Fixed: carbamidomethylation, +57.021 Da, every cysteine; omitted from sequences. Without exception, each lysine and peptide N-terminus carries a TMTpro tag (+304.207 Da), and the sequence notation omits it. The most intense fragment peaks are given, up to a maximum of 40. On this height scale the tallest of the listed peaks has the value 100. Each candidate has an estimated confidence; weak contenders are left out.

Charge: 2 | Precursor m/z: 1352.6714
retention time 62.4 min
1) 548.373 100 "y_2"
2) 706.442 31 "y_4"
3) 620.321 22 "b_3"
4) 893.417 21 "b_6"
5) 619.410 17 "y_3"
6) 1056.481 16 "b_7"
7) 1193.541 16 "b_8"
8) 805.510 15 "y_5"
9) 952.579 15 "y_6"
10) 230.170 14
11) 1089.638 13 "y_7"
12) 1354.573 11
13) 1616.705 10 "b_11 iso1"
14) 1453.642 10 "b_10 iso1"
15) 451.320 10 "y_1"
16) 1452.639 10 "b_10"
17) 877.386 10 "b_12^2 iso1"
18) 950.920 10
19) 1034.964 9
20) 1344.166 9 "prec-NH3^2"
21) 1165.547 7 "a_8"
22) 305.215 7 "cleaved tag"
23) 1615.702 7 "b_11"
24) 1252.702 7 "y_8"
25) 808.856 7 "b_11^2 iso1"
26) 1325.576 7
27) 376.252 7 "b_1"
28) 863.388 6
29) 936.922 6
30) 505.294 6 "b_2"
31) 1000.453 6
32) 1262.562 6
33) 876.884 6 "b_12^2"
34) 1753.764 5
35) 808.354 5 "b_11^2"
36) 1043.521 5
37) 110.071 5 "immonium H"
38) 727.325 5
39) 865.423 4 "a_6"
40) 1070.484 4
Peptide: AEDSGEYHCVYHFVSAPK, probability 99%
Modifications: only the fixed ones
Elemental formula: C109[13C]14H180N26[15N]4O36S
Monoisotopic mass: 2703.3248 Da
Intensity explained: 81%
Bond coverage: 14 of 17
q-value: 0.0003
Protein match: Neuroplastin (Nptn, P97300)
Residues: 209-226
Neutral mass: 2703.328 Da

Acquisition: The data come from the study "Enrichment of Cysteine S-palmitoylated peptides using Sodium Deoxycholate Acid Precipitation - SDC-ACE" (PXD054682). Species listed for the study: Acyrthosiphon pisum and Mus musculus. Sample details: material: tissue membrane protein fraction (pooled TMT mix of six tissues); tmt channels: kidney, heart, brain, liver, brown adipose tissue, white adipose tissue (2 replicates each), tissue mixture; extract: SDC-ACE enriched de-palmitoylated peptides; method: TMTpro labelling, high pH RP fractionation, Orbitrap Exploris 480, HCD; fraction: high pH fraction 05. The proteins had been digested by trypsin. How were the ions fragmented? By HCD.